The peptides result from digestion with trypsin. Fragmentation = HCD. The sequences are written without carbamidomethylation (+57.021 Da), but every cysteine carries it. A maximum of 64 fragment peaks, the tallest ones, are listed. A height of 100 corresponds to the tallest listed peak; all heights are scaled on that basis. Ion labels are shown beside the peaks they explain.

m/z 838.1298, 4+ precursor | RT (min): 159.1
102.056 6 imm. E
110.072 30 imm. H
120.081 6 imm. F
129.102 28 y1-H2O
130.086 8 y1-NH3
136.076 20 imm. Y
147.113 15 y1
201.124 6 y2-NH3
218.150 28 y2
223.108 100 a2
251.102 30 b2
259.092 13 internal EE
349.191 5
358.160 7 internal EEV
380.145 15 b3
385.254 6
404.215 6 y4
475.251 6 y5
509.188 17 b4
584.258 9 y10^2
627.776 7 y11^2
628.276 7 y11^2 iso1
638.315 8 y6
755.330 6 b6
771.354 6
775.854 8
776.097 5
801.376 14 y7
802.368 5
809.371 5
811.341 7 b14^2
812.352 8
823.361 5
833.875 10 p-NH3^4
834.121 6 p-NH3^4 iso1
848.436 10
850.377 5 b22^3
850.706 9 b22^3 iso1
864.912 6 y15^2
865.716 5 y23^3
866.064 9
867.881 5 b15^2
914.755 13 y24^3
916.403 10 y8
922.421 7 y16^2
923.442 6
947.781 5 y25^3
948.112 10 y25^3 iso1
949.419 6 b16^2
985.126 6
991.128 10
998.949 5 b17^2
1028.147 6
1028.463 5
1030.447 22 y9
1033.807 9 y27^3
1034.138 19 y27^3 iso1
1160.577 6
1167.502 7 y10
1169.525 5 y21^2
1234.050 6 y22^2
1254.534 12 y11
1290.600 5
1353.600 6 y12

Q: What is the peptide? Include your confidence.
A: SYEEVFKEGNEGHDLYVVSHNDYYAGEAK
Estimated probability: 99%